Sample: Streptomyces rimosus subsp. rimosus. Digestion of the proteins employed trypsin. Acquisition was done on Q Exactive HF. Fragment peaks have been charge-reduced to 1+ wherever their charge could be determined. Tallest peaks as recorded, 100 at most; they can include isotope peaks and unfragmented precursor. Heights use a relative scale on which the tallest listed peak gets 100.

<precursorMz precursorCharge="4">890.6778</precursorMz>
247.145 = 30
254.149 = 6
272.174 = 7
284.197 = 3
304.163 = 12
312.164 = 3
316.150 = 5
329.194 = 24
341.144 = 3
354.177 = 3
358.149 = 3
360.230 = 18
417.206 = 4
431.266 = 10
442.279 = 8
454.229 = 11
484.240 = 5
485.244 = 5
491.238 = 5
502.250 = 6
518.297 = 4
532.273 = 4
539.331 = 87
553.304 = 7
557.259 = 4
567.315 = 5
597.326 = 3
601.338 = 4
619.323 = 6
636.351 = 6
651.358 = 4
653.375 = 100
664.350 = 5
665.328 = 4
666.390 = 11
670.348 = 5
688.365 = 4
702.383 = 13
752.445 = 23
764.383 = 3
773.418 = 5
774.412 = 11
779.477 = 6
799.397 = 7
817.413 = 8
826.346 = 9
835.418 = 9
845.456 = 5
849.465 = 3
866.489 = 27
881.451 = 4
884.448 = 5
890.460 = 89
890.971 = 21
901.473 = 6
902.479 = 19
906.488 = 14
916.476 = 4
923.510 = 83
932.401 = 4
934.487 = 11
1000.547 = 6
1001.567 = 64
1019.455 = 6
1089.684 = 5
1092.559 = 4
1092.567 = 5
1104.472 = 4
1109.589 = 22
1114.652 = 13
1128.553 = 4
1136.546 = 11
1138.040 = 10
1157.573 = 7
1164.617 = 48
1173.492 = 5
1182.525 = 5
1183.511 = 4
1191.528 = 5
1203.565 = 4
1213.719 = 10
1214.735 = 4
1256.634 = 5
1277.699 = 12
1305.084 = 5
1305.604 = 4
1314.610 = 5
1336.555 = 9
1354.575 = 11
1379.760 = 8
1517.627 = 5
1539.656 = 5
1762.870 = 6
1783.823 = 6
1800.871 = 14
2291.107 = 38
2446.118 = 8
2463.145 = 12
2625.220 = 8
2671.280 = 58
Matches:
#1 FVLASTSEVYGDPQQHPQSESYWGNVNPIGPR [confident, 99%]
Calculated monoisotopic mass: 3558.6804 Da | Precursor error: +0.5 ppm | Intensity explained: 48% | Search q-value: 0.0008 | Species: Streptomyces rimosus | Order not fixed by the main ion series: F1-V2, T6-E8, P13-H16, P17-Y22, P31-R32
Fragment annotation: 247.145 is b2+, 272.174 is y2+, 284.197 is int(VLA), 312.164 is y3-NH3+, 316.150 is int(SEV), 329.194 is y3+, 341.144 is int(DPQ), 354.177 is int(PQQ), 358.149 is int(WGN), 360.230 is b3+, 431.266 is b4+, 442.279 is y4+, 491.238 is int(PQQH), 518.297 is b5+, 539.331 is y5+, 601.338 is b6-H2O+, 636.351 is y6-NH3+, 653.375 is y6+, 688.365 is b7-H2O+, 752.445 is y7+, 817.413 is b8-H2O+, 835.418 is b8+, 849.465 is y8-NH3+, 866.489 is y8+, 906.488 is y9-NH3+, 916.476 is b9-H2O+, 923.510 is y9+, 934.487 is b9+, 1092.559 is y10-NH3+, 1109.589 is y10+, 1203.565 is y21++, 1305.084 is y23-NH3++, 1800.871 is y16+, 2291.107 is y20+, 2446.118 is y22-NH3+, 2463.145 is y22+